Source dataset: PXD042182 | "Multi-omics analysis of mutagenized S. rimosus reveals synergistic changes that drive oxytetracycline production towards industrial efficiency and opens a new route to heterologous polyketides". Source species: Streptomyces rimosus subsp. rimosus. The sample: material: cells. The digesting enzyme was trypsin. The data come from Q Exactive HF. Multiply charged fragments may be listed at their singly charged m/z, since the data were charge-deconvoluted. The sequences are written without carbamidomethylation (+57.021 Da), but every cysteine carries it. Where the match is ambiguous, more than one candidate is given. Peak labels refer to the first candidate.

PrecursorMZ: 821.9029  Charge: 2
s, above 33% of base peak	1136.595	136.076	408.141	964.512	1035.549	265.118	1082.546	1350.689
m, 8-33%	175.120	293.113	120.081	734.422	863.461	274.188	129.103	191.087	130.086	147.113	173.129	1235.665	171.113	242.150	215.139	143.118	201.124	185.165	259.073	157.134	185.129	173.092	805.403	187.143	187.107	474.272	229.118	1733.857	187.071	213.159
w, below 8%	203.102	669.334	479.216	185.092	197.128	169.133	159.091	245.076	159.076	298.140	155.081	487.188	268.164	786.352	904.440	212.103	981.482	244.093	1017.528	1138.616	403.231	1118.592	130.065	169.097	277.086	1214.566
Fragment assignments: y1 +R at 175.120; y2 +V at 274.188; y3 +E at 403.231; y4 +A at 474.272; y6 +FL at 734.422; y7 +E at 863.461; y8 +T at 964.512; y9 +A at 1035.549; y10 +T at 1136.595; y11 +V at 1235.665; y12 +D at 1350.689; b2 +YE at 293.113; b3 +D at 408.141; y10-H2O at 1118.592; a2 at 265.118; int(TA-H2O) at 155.081; int(LA-CO) at 157.134; int(TA) at 173.092; int(VT-CO) at 173.129; int(LA) at 185.129; int(VT) at 201.124; int(EV) at 229.118; int(ED) at 245.076; immonium F at 120.081; immonium Y at 136.076
Top candidate: YEDVTATEFLAEVR [99%]
Modified residues: none; Theoretical neutral mass: 1641.7886 Da; Precursor mass error: +1.6 ppm; Intensity explained: 66%; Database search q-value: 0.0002; Protein: Acyl-CoA synthetase (SRIMR7_30350, A0ABY3Z824)